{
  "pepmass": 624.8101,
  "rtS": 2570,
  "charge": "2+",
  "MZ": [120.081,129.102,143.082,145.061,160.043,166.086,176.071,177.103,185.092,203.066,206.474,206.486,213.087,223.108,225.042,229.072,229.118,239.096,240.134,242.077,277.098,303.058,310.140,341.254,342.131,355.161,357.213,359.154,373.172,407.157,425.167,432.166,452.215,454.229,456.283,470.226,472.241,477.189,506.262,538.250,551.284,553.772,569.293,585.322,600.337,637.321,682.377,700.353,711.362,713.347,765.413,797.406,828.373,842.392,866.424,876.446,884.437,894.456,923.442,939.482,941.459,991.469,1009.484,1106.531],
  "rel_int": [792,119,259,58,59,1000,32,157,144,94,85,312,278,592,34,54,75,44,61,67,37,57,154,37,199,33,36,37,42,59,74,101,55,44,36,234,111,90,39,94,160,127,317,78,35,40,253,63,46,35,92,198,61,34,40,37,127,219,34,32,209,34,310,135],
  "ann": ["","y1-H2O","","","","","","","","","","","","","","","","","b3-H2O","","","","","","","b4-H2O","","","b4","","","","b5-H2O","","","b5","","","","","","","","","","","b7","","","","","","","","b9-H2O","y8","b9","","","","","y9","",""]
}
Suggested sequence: GISDPLVSDSMK [possible]

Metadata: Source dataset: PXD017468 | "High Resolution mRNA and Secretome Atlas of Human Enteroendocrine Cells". Sample from Homo sapiens. Sample conditions: material: organoid conditioned medium; treatment: forskolin; dose: 10 µM; time: 24 h secretion after 5 days differentiation; extract: 10 kDa filtrate, endogenous peptides. Protease for the digest: trypsin. Run on Q Exactive HF, fragmented with HCD.